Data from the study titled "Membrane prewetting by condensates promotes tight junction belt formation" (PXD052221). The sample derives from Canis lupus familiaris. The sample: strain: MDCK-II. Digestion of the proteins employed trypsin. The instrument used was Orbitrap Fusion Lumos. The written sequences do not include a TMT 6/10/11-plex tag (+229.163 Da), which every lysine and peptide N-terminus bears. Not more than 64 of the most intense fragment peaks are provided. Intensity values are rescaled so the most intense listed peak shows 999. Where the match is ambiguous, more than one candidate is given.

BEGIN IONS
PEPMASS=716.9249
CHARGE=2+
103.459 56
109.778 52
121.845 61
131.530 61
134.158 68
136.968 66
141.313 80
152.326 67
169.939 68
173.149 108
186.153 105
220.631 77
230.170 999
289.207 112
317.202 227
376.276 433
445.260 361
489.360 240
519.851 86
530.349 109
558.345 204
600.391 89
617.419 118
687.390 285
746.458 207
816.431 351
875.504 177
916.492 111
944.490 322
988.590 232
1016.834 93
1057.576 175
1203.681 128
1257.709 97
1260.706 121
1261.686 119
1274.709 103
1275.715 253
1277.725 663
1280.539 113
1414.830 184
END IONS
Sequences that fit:
  SQLEEQLK	0.99
Theoretical neutral mass: 1431.8339 Da; Mass error: +0.9 ppm; Cleavages seen: 7 of 7; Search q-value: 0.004; From protein: Epidermal growth factor receptor substrate 15 (EPS15, A0A8C0N0M0); Location: 443-450; Precursor neutral mass: 1431.835 Da; Stretches of unproven order: none
Ions assigned: 376.276 -> y(1) | 489.360 -> y(2) | 617.419 -> y(3) | 746.458 -> y(4) | 875.504 -> y(5) | 988.590 -> y(6) | 317.202 -> b(1) | 445.260 -> b(2) | 558.345 -> b(3) | 687.390 -> b(4) | 816.431 -> b(5) | 944.490 -> b(6) | 1057.576 -> b(7) | 600.391 -> y(3)-NH3 | 289.207 -> a(1) | 530.349 -> a(3) | 916.492 -> a(6) | 230.170 -> tag ion